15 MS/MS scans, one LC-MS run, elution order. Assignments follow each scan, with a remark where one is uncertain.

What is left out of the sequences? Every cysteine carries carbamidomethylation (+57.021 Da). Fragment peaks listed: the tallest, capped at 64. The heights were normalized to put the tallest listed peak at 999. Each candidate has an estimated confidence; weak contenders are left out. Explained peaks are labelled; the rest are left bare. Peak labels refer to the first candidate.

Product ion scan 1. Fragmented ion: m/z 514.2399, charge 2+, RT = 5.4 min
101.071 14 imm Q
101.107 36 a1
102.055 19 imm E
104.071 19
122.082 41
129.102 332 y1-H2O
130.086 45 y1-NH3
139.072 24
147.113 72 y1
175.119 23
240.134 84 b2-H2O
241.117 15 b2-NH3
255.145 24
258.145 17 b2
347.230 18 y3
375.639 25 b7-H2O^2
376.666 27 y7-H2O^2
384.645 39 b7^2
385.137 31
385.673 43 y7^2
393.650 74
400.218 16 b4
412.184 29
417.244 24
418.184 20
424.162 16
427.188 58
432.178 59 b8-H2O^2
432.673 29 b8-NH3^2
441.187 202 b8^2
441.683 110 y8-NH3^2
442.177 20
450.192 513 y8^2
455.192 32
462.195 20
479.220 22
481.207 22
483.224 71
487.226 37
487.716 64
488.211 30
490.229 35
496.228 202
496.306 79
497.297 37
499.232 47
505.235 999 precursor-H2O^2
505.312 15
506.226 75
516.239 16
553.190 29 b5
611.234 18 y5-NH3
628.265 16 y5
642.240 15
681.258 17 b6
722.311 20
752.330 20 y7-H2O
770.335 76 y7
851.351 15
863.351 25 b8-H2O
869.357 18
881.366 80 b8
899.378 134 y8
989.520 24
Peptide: KEAADQSLK with a calcium ion in place of two protons (+37.947 Da) (unlocalised)
Probability correct: 0.90
Alternative assignments: nothing close

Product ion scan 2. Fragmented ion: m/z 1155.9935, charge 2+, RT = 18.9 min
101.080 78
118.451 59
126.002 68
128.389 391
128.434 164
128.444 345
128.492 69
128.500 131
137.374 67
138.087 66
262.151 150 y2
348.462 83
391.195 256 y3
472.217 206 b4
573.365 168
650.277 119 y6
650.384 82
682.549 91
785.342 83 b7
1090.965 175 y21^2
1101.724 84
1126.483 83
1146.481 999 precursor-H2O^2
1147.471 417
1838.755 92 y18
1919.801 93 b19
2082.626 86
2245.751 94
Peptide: ERGEPSEGSAQSTQSEGSDESR selected as M+1
Probability correct: 0.90
Alternative assignments: nothing close

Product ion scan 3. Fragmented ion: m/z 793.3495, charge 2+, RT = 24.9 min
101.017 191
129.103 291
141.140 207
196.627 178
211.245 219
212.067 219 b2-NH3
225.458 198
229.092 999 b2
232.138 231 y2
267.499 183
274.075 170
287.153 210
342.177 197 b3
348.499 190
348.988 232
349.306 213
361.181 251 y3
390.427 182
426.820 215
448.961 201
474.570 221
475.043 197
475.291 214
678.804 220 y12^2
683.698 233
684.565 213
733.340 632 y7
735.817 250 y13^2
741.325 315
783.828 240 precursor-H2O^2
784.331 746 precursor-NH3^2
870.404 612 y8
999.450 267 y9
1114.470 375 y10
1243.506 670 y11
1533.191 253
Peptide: NNIEDEHGSVEEGR selected as M+1
Probability correct: 0.99
Alternative assignments: nothing close
Protein: EamA domain-containing protein (AXG93_3105s1040, A0A176WJ83)

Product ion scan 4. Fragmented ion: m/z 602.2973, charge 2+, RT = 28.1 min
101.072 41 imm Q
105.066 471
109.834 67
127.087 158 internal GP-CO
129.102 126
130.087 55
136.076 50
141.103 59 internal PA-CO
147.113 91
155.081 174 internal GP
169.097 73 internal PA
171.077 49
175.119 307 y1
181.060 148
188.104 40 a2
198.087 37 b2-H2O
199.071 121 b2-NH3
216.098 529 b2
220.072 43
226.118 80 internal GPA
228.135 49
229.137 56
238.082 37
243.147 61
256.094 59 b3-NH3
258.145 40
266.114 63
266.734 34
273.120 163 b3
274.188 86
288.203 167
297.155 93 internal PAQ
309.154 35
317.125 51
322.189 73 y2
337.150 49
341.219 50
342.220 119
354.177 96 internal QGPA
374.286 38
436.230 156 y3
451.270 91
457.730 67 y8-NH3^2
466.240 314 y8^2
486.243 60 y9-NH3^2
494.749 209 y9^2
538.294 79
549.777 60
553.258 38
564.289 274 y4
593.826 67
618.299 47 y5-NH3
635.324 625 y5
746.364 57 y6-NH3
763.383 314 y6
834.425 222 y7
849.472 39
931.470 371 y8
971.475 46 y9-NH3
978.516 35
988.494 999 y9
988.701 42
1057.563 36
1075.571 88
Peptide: SQGPAQAQNFR
Probability correct: 0.99
Alternative assignments: nothing close

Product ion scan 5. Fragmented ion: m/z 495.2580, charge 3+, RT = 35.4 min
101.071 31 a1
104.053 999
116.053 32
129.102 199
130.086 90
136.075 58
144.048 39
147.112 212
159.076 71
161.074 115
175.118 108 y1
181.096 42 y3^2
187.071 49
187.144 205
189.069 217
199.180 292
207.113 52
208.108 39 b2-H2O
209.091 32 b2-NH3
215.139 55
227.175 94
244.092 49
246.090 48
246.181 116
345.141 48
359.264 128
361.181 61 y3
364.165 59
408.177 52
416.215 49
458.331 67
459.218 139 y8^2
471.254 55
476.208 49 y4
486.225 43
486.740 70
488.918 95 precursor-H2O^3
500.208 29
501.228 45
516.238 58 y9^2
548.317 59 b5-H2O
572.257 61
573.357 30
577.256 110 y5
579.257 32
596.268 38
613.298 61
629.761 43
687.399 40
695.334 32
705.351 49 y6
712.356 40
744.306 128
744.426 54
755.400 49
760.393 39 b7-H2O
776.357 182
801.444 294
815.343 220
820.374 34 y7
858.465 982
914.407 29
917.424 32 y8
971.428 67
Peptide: QPLLNPDKTDADR selected as M+1
Probability correct: 0.90
Alternative assignments: nothing close
Protein: Uncharacterized protein (AXG93_3893s1240, A0A176WCN9)

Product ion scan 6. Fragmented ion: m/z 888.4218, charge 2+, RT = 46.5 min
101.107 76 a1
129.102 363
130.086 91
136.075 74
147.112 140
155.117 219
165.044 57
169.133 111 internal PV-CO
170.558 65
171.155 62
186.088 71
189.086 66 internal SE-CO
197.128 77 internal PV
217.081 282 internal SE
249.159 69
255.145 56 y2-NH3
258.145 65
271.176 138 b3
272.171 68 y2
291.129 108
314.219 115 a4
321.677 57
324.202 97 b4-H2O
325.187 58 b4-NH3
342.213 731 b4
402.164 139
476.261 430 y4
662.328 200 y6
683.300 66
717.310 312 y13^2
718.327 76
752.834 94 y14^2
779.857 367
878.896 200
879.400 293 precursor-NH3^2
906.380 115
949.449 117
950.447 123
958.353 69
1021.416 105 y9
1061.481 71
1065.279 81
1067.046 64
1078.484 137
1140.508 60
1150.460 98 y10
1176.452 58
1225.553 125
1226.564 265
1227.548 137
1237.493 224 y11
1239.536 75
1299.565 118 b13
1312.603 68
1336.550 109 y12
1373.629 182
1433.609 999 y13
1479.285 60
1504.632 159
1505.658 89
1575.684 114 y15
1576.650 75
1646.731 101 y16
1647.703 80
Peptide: KAAAPVSEDEDADGFPR selected as M+1
Probability correct: 0.99
Alternative assignments: nothing close

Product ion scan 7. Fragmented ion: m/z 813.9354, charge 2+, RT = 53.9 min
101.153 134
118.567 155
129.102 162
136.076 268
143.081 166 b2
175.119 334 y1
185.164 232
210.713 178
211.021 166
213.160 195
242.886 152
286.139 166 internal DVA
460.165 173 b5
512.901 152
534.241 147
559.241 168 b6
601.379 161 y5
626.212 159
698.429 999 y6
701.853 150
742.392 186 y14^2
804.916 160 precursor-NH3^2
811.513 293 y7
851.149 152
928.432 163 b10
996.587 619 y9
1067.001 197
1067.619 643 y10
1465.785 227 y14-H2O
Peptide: AASDDVAGQIPLANKR selected as M+1
Probability correct: 0.99
Alternative assignments: nothing close

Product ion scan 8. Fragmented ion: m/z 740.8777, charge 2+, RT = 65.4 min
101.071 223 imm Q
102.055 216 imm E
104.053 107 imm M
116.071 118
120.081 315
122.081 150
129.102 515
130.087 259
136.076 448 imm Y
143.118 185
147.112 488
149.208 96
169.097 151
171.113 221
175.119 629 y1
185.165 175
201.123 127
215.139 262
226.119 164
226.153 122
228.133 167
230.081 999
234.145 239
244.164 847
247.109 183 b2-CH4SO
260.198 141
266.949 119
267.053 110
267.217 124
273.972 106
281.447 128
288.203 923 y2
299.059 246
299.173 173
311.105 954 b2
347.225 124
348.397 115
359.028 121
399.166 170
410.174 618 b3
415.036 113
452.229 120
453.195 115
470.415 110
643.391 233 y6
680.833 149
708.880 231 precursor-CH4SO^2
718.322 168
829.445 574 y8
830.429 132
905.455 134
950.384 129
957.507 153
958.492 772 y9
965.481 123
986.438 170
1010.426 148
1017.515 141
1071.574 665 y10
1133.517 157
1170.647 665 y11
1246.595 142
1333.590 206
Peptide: YM[+15.9949]VIQ[+0.9840]GEAGQVIR
Probability correct: 0.98
Alternative assignments: nothing close
Protein: Profilin (MARPO_0013s0121, A0A2R6XIL1)

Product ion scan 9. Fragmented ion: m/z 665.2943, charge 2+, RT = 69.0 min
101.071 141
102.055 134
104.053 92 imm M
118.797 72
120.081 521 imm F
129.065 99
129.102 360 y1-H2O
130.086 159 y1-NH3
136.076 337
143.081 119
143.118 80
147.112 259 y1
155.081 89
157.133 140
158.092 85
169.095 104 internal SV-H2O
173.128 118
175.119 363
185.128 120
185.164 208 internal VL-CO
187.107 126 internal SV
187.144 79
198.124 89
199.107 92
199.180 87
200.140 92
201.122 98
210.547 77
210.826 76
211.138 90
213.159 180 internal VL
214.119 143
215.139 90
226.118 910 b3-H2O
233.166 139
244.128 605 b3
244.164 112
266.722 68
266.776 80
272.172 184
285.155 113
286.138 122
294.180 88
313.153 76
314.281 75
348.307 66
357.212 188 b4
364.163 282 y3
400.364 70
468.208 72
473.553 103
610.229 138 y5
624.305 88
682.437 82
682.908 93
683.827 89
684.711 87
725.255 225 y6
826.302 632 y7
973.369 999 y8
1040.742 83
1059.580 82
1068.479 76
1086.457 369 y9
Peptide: GSVLFTDMDGCK
Probability correct: 0.99
Alternative assignments: nothing close

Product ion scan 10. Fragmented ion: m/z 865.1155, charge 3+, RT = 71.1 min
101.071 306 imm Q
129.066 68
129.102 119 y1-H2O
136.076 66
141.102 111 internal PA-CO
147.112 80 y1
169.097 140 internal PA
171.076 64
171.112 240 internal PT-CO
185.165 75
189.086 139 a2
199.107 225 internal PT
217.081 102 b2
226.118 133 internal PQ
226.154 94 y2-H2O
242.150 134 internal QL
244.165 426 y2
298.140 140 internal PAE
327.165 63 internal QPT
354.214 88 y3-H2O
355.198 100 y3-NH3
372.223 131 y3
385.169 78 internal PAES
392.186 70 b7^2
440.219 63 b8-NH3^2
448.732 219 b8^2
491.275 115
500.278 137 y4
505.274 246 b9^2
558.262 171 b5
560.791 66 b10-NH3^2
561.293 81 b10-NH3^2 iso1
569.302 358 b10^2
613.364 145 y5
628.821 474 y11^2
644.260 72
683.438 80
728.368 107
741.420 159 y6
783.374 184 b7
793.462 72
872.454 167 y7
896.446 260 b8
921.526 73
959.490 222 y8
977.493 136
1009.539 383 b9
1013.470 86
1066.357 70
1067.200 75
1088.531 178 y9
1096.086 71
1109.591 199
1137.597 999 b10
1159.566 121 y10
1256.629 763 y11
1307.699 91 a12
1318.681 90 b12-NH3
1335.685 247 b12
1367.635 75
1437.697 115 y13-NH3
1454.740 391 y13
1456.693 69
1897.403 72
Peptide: SEQGRPQLLQPTPAESMQLQQPK selected as M+2
Probability correct: 0.99
Alternative assignments: nothing close

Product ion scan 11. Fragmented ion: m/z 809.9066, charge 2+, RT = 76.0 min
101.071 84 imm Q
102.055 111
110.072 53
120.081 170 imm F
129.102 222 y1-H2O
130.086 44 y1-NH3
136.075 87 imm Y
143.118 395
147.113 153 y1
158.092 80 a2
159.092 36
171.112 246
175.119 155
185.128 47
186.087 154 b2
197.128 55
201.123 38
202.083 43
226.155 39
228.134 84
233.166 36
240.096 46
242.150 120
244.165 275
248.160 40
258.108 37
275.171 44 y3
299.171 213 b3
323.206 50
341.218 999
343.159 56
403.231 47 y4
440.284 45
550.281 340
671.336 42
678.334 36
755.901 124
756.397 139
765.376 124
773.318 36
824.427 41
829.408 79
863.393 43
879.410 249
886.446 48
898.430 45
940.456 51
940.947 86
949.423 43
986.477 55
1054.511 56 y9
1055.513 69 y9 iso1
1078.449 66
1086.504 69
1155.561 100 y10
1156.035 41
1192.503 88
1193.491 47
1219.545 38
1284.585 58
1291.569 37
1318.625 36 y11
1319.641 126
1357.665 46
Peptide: NAIYTYQNFVQAGK selected as M+2
Probability correct: 0.65
Alternative assignments: NAIYTYQN[+0.9840]FVQAGK selected as M+1 0.15; NAIYTYQ[+0.9840]NFVQAGK selected as M+1 0.05
The 1 Da shift has two readings: isotope or deamidation.
Protein: Chitin-binding type-1 domain-containing protein (AXG93_402s1110, A0A176WBW6)

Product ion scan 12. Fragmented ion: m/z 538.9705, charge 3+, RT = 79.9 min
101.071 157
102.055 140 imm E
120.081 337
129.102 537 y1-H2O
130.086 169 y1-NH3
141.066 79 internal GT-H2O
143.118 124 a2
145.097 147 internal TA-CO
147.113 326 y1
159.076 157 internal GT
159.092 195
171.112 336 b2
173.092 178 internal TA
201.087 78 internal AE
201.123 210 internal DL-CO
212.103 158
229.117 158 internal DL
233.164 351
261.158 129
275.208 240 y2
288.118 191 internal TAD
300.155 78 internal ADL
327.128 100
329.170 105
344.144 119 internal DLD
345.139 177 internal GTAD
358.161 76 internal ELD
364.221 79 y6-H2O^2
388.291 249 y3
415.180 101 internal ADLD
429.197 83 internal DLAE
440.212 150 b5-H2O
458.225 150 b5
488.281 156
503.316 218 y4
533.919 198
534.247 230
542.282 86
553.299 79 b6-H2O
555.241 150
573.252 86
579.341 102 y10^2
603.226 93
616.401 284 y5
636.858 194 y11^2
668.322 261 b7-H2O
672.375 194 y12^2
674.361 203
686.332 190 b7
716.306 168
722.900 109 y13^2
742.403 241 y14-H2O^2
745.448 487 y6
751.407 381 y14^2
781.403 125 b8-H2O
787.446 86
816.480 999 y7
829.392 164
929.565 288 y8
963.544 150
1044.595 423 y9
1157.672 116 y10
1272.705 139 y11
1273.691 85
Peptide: IGTADLDLAELDIKK
Probability correct: 0.99
Alternative assignments: nothing close
Protein: peptidylprolyl isomerase (AXG93_2490s1560, A0A176W7I9)

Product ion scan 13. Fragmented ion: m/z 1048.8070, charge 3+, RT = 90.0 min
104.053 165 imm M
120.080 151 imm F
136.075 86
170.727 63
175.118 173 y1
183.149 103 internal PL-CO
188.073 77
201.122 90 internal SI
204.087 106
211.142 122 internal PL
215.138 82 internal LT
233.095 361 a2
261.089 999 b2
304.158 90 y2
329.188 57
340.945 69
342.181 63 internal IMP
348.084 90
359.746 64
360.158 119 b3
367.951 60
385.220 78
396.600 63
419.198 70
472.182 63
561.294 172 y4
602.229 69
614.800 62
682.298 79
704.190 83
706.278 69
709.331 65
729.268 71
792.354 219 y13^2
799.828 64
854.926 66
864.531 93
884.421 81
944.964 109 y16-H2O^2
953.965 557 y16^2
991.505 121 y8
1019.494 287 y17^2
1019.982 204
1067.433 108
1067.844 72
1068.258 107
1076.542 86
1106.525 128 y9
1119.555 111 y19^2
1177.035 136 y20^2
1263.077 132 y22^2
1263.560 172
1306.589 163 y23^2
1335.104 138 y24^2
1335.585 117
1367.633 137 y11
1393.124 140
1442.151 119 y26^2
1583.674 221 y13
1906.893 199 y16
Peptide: MEVDGSGDDSIMPLLTDNFDTSEIKEER selected as M+1
Probability correct: 0.99
Alternative assignments: nothing close
Protein: CID domain-containing protein (MARPO_0131s0010, A0A2R6W844)

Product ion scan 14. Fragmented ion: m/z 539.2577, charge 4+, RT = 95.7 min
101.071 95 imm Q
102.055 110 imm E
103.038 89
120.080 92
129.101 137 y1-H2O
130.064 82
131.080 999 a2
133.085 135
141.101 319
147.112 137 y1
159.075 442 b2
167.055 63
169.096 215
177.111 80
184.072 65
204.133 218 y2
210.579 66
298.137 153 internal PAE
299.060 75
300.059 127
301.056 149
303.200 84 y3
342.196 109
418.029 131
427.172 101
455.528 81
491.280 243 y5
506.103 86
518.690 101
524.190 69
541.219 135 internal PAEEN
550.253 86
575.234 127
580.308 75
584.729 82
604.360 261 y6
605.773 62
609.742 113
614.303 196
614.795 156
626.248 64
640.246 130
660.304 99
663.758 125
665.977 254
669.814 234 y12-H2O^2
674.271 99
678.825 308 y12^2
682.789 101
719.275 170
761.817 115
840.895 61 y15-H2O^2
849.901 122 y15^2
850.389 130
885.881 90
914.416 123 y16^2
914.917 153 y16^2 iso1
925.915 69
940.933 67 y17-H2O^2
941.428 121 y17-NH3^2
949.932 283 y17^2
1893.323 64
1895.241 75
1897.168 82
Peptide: SAPAEENVEALCQLLSTVGK with a calcium ion in place of two protons (+37.947 Da); the site is not settled
Probability correct: 0.90
Alternative assignments: nothing close
Protein: MI domain-containing protein (AXG93_960s1220, A0A176VG49)

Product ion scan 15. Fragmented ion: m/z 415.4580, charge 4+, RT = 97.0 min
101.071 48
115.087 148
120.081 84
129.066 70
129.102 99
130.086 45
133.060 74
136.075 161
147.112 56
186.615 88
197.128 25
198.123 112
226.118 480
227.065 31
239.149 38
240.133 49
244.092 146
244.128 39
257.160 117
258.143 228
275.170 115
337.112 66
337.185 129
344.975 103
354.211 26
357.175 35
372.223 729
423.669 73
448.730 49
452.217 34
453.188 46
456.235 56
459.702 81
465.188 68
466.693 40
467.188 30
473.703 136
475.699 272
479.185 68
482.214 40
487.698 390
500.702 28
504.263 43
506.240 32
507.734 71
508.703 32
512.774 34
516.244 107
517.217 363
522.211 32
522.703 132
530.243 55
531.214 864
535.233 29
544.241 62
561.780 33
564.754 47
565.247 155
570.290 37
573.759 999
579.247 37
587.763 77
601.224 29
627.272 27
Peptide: unknown

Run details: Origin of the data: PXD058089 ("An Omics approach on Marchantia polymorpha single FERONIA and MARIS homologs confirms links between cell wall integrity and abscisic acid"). The sample was obtained from Marchantia polymorpha. Experimental condition: run type: fraction series; material: thallus with rhizoids; pooled conditions: Tak-1, Tak-2, Mpfer-1, Mpmri-1; extract: strong cation exchange fractionation; fraction: SCX fraction 6. Cleavage enzyme: trypsin. Fragment spectra were generated by HCD and measured on Q Exactive Plus.